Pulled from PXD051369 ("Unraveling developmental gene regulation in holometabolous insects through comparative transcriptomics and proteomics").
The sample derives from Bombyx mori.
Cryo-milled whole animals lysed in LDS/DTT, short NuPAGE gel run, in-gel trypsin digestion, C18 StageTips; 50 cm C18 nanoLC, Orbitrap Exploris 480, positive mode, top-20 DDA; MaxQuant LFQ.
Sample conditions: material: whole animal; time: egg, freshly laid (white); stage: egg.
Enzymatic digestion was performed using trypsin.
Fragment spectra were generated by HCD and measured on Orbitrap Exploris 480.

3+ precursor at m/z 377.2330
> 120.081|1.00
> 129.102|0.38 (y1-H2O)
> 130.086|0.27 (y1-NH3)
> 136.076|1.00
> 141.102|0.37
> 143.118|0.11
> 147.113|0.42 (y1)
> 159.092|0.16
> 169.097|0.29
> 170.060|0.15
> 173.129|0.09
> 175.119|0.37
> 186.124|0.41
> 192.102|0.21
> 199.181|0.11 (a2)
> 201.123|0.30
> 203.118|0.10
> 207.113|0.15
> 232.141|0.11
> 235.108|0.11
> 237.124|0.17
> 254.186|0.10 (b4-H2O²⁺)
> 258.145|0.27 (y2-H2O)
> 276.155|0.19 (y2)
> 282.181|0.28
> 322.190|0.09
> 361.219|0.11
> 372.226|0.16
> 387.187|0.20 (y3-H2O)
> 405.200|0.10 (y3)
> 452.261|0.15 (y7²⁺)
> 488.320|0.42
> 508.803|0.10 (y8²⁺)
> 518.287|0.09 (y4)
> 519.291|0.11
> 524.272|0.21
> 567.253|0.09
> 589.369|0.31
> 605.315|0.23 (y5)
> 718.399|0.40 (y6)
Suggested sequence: ILK(+57.02)LSLEEK
Chance of being right: 90%
PTMs: carbamidomethylation on K3 | Molecular formula: C51H92N12O16 | Theoretical neutral mass: 1128.6754 Da | Share of listed intensity explained: 30% | Bond coverage: 8 of 8 | Source protein: LRP16 protein (732954, Q1HPZ5) | Location: 45-53 | Taxon: Bombyx mori | Measured neutral mass: 1128.677 Da | Residues the ladder does not order: none